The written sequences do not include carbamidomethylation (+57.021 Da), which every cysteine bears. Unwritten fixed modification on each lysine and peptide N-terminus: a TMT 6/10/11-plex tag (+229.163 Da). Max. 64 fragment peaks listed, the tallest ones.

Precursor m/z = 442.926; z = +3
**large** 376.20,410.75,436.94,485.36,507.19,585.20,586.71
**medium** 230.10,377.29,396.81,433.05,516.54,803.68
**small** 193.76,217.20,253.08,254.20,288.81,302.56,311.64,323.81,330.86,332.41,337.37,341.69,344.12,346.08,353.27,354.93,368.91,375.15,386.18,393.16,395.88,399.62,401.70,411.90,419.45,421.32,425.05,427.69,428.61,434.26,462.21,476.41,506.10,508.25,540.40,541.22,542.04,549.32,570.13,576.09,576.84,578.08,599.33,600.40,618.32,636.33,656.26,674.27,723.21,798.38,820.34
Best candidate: RFASEMK
Posterior probability: 95%
Modifications: only the fixed ones; Calculated monoisotopic mass: 1325.7531 Da; Explained intensity: 31%; Cleavages seen: 5 of 6; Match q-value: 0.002; Observed mass: 1325.756 Da; Order not fixed by the main ion series: F2-A3
Assigned peaks:
- y2, 507.19
- y1, 376.20
- b5++, 410.75
- p-H2O+++, 436.94
- y1 13C, 377.29
- y3, 636.33
- y2 13C, 508.25
- b4++, 346.08
- y4, 723.21
- y3-H2O, 618.32
- b5, 820.34
- b1, 386.18

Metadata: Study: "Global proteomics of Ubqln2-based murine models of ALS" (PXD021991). The study's record names Homo sapiens and Mus musculus. Proteins were cut into peptides with trypsin. Ion dissociation was performed by CID. The fragment scans are low resolution (about ±0.5 m/z).